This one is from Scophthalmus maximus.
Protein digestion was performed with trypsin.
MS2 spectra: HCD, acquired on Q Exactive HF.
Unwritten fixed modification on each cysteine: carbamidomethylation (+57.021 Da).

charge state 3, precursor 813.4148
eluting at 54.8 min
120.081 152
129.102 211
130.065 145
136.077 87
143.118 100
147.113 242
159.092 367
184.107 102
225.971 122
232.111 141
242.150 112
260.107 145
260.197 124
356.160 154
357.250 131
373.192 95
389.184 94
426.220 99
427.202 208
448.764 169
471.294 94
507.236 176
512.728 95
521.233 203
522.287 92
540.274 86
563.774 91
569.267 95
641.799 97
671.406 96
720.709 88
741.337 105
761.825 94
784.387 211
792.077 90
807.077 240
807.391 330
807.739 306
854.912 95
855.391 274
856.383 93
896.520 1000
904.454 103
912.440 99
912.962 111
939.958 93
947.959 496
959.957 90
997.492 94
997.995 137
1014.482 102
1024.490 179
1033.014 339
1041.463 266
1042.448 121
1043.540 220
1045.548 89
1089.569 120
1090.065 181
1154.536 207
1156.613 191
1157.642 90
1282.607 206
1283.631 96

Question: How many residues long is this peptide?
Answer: Residue count: 21.

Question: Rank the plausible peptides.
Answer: TLHGTACNWLQLM[Oxidation]PQTVNPLK
Probability: 0.99
Next best: none close

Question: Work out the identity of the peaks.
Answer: 129.102 -> y1-H2O | 147.113 -> y1 | 159.092 -> W immonium | 242.150 -> internal-LQ | 260.197 -> y2 | 357.250 -> y3 | 389.184 -> internal-QLM[Oxidation] | 448.764 -> y8++ | 471.294 -> y4 | 512.728 -> b9-NH3++ | 521.233 -> b9++ | 522.287 -> y9++ | 540.274 -> internal-PQTVN | 569.267 -> b10-NH3++ | 641.799 -> b11++ | 671.406 -> y6 | 741.337 -> b7 | 807.739 -> precursor-NH3+++ | 855.391 -> b8 | 896.520 -> y8 | 1041.463 -> b9 | 1043.540 -> y9 | 1154.536 -> b10 | 1282.607 -> b11

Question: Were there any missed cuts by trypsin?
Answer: The peptide contains none.